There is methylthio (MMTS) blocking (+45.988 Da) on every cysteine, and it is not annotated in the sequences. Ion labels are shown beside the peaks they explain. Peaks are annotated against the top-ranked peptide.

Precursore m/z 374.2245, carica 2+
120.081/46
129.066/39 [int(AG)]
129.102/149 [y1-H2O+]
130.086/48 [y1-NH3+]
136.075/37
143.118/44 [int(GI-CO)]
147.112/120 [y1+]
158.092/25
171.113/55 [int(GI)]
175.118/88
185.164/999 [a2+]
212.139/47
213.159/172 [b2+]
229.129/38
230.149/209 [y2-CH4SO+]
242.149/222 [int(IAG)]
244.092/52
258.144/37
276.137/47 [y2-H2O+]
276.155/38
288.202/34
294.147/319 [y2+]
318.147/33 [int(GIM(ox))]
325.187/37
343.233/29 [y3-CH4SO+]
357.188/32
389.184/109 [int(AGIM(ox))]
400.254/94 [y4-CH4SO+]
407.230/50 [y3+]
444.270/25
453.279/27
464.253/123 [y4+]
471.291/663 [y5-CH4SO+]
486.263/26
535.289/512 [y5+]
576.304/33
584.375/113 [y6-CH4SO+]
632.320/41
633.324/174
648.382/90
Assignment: VIAGIM(ox)K
Conf.: high, 90%
Runners-up: VLAGIM(ox)K (very low, 10%)
Modifications: oxidation on M6; Mass error: -2.1 ppm; Intensity explained: 82%; Bond coverage: 5 of 6

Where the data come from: The sample analysed here came from Marchantia polymorpha. Enzyme used for proteolysis: trypsin. Precursors were fragmented using HCD; instrument: Orbitrap Exploris 480.